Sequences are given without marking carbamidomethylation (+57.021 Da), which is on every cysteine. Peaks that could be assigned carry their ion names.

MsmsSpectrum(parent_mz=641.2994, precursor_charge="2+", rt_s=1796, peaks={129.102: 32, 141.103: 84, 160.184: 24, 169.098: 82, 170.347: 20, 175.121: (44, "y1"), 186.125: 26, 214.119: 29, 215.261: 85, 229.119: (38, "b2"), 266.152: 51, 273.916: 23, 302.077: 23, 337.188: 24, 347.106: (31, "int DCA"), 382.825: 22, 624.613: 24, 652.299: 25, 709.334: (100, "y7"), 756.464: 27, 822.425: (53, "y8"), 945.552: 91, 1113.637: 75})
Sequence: LDCALGSATSMR (confidence 0.90)
PTMs: only the fixed ones
Mass error: -0.8 ppm
Cleavages seen: 4 of 11
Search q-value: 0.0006
Protein's organism: Mycobacterium tuberculosis
Residues the ladder does not order: L1-D2, C3-A4, G6-M11

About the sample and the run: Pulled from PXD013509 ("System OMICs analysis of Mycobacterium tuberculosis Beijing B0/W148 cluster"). This sample is of Mycobacterium tuberculosis origin. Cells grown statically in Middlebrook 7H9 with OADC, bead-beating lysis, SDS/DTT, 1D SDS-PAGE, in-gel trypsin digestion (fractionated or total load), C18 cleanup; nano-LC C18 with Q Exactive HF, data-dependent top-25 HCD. Sample conditions: material: cells; medium: Middlebrook 7H9 with OADC; extract: whole-cell lysate, in-gel trypsin digest. For digestion, trypsin was used.